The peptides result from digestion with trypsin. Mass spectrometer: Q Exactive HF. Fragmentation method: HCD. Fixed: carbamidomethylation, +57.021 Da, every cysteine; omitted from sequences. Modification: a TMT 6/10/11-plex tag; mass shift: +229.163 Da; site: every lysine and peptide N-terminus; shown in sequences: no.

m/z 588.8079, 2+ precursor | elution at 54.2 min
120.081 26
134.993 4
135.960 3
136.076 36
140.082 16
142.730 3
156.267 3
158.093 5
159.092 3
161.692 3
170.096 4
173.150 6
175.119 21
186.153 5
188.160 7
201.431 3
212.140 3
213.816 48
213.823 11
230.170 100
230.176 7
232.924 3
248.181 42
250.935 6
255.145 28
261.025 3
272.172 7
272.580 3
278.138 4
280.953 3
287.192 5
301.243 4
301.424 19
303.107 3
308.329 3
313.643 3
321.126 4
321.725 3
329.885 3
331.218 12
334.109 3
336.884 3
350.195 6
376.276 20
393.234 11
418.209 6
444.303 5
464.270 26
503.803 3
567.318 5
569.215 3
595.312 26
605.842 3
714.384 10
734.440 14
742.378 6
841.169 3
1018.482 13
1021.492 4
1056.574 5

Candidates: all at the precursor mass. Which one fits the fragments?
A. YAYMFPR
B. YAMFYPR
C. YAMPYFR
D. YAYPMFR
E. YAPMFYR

Best fit: B
The counts of b and y ions that match are 4 for A, 6 for B, 4 for C, 3 for D and 3 for E.

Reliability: fairly high, 95%
Explained peaks:
m/z 120.08: F immonium
m/z 136.08: Y immonium
m/z 158.09: y1-NH3
m/z 175.12: y1
m/z 230.17: intact tag
m/z 255.15: y2-NH3
m/z 272.17: y2
m/z 393.23: b1
m/z 418.21: y3-NH3
m/z 464.27: b2
m/z 567.32: a3
m/z 595.31: b3
m/z 714.38: a4
m/z 742.38: b4